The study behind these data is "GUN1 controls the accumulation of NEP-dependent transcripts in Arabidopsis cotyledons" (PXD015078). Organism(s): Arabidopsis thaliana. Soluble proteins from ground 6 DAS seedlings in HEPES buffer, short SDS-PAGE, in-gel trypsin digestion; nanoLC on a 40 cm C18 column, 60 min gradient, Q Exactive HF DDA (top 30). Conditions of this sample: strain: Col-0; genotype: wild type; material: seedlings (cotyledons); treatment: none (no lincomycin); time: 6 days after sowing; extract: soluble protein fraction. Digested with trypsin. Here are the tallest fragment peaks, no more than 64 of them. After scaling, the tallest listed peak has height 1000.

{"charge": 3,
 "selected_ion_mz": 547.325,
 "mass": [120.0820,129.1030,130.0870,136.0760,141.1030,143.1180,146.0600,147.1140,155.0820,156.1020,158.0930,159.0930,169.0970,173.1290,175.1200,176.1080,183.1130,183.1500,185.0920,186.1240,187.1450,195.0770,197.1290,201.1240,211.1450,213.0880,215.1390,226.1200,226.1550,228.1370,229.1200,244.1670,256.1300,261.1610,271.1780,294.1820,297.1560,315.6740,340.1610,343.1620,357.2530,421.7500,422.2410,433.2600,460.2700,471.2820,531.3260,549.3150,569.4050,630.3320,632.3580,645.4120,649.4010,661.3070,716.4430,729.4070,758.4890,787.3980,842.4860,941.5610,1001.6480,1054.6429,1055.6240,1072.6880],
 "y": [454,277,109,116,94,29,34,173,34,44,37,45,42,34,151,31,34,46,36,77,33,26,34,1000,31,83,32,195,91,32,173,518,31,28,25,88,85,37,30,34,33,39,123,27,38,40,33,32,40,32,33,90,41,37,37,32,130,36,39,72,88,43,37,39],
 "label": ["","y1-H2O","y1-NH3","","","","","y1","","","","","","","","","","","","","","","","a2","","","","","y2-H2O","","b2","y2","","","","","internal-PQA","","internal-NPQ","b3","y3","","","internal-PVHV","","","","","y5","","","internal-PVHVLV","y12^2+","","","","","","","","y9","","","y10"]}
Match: DINPQAPVHVLVIPK
Probability: 99%
Chemical formula: C76H126N20O20 | Calculated monoisotopic mass: 1638.9457 Da | Backbone bonds with an ion: 8 of 14 | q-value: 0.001